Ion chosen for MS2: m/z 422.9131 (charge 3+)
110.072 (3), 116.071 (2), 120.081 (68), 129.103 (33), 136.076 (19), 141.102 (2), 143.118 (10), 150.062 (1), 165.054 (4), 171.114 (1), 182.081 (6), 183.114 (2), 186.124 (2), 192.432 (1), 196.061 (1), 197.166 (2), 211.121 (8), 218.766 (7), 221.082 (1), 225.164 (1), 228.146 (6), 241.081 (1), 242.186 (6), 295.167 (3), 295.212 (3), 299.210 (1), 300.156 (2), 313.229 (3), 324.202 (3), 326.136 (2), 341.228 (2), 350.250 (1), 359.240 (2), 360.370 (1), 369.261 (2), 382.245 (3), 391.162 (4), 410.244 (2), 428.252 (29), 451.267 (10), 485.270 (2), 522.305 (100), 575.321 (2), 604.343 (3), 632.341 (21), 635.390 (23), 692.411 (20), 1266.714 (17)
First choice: KLADFGLARLY, probability 50%; alternatively KLADFGLARIY, probability 50%
The sequence fits with Ile and with Leu.
Labelled peaks, taking the likeliest candidate:
120.081	imm F
136.076	imm Y
143.118	int. GL-CO
171.114	int. GL
182.081	y1
228.146	int. AR
242.186	b2
295.167	y2
295.212	b3-H2O
300.156	int. LAD
341.228	int. LAR
391.162	int. ADFG
410.244	b4-H2O
428.252	b4
451.267	y3
522.305	y4
575.321	b5
604.343	a6
632.341	b6
635.390	y5
692.411	y6

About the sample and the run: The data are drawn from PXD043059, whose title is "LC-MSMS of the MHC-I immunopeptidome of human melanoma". The sample comes from Homo sapiens. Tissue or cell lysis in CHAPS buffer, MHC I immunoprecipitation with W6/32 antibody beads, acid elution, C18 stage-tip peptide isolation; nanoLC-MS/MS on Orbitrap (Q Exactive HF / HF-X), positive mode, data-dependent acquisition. Recorded for this sample: extract: MHC class I immunoprecipitated peptides. Proteolytic digestion was not part of the sample preparation.